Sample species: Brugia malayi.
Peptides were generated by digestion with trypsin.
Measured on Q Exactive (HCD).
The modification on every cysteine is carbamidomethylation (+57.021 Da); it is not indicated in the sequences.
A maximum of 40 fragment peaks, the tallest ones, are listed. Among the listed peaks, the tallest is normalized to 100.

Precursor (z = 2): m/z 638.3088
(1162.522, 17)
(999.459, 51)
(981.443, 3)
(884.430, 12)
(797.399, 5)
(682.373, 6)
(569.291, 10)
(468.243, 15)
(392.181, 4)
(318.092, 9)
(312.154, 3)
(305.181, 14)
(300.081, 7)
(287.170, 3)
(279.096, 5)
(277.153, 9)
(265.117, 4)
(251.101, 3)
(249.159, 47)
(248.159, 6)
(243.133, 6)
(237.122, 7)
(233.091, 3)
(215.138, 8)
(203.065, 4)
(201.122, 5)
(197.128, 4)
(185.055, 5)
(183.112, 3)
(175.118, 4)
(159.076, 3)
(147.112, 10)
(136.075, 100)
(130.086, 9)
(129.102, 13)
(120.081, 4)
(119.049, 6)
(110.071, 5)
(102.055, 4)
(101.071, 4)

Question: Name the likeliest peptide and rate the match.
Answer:
1) IYDSDLTYGTK [high]

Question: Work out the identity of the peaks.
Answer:
| m/z | ion |
|---|---|
| 136.075 | imm(Y) |
| 999.459 | y9 |
| 249.159 | a2 |
| 1162.522 | y10 |
| 468.243 | y4 |
| 305.181 | y3 |
| 129.102 | y1-18 |
| 884.430 | y8 |
| 147.112 | y1 |
| 569.291 | y5 |
| 318.092 | int DSD |
| 130.086 | y1-17 |
| 277.153 | b2 |
| 215.138 | int LT |
| 237.122 | int TY-28 |
| 300.081 | int DSD-18 |
| 248.159 | y2 |
| 682.373 | y6 |
| 279.096 | int YD |
| 185.055 | int DS-18 |
| 797.399 | y7 |
| 203.065 | int DS |
| 265.117 | int TY |
| 392.181 | b3 |
| 197.128 | int LT-18 |
| 159.076 | int GT |
| 287.170 | y3-18 |
| 251.101 | int YD-28 |
| 981.443 | y9-18 |